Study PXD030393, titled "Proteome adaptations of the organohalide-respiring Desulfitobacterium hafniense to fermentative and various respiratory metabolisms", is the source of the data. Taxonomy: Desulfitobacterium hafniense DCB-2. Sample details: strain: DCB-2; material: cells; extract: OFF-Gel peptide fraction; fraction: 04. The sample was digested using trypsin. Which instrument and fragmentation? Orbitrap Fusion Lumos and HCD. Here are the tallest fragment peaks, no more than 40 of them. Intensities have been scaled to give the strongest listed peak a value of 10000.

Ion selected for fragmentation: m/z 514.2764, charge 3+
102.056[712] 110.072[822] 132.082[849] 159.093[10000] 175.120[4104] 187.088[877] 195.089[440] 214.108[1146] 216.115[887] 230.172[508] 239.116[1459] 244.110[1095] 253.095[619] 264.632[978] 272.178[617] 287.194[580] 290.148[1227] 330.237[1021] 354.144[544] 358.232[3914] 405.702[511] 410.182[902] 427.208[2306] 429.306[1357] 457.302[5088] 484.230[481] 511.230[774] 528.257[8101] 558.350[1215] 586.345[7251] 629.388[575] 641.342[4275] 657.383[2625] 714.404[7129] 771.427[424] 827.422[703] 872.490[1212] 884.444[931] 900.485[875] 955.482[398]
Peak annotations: immonium E at 102.056; immonium H at 110.072; immonium W at 159.093; y1 at 175.120; y3^2 at 214.108; int(GW-CO) at 216.115; whole tag at 230.172; int(TH) at 239.116; int(GW) at 244.110; int(HD) at 253.095; y4^2 at 264.632; b1 at 287.194; y2 at 290.148; a2 at 330.237; int(THD) at 354.144; b2 at 358.232; y6-NH3^2 at 405.702; y3-NH3 at 410.182; y3 at 427.208; a3 at 429.306; b3 at 457.302; y4-NH3 at 511.230; y4 at 528.257; a4 at 558.350; b4 at 586.345; a5 at 629.388; y5 at 641.342; b5 at 657.383; b6 at 714.404; y6 at 827.422; a7 at 872.490; y7 at 884.444; b7 at 900.485; y8 at 955.482
Interpretation: (tmt)-GAVEAGWITHDR, probability 0.99
Chemical formula: C65[13C]4H106N19[15N]O20; Explained intensity: 95%; Source protein: Electron transfer flavoprotein alpha/beta-subunit (Dhaf_2775, B8FX80); Position in protein: 338-349; Taxon: Desulfitobacterium hafniense; Precursor neutral mass: 1539.807 Da; Order taken from the database: none